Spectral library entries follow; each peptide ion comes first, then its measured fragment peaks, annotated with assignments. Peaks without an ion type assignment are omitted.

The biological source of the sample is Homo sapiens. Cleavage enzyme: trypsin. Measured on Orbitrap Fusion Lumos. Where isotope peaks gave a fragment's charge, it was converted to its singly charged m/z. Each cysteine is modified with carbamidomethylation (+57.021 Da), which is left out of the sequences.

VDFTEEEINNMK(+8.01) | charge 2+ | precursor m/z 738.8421
1377.609;382 [y11]
1262.583;523 [y10]
1244.574;200 [y10-H2O]
1115.515;944 [y9]
1014.466;949 [y8]
996.450;168 [y8-H2O]
885.422;999 [y7]
867.409;246 [y7-H2O]
756.381;439 [y6]
680.298;119 [y11-H2O++]
627.339;305 [y5]
514.253;382 [y4]
445.205;110 [b4-H2O]
400.211;179 [y3]
362.171;192 [b3]
249.123;154 [int. FT]
228.135;162 [int. IN]
221.129;111 [int. FT-CO]
215.103;364 [b2]
200.139;113 [int. IN-CO]
187.108;232 [a2]
137.116;98 [y1-H2O]
120.081;637 [Imm-F]
Est. probability: 99%